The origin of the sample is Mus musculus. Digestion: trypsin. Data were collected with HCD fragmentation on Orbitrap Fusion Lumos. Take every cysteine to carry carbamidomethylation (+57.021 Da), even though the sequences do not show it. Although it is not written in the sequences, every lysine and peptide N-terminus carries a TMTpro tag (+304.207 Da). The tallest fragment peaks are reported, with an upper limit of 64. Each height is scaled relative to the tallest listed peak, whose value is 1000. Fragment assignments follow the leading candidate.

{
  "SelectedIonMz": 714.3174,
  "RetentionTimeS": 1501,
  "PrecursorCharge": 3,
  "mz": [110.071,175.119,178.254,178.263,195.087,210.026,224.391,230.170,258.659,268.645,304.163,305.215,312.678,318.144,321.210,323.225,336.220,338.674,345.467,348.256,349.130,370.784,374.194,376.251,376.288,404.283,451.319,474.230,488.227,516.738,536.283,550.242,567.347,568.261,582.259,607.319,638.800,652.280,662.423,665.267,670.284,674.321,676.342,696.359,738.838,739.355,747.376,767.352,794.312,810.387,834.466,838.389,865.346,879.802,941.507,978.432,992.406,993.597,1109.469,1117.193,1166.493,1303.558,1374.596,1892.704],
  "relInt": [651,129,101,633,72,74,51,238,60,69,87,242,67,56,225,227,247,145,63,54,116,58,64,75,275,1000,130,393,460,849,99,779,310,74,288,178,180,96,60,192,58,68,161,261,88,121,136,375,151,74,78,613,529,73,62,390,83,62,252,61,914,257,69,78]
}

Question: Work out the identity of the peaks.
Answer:
110.07  imm H
175.12  y1
195.09  internal HG
305.22  tag ion
348.26  a1
376.25  b1
488.23  b6^2
516.74  b7^2
536.28  b2
550.24  y5
582.26  b8^2
607.32  b3
638.80  b9^2
652.28  y12^2
665.27  y6
674.32  b10^2
738.84  b11^2
739.36  a4
767.35  b4
794.31  y7
810.39  a5
838.39  b5
865.35  y8
978.43  y9
1109.47  y10
1166.49  y11
1303.56  y12
1374.60  y13

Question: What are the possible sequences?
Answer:
- ACACAHGMLAEDGASCR [very high]

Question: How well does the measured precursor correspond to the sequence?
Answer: Error +2.8 ppm vs. calculated m/z 714.3154.

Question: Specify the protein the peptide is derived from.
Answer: Prolow-density lipoprotein receptor-related protein 1 (Lrp1, Q91ZX7), residues 2180 to 2196.

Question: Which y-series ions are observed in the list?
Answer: y1, y5, y6, y7, y8, y9, y10, y11, y12 and y13.

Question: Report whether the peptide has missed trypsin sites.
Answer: No.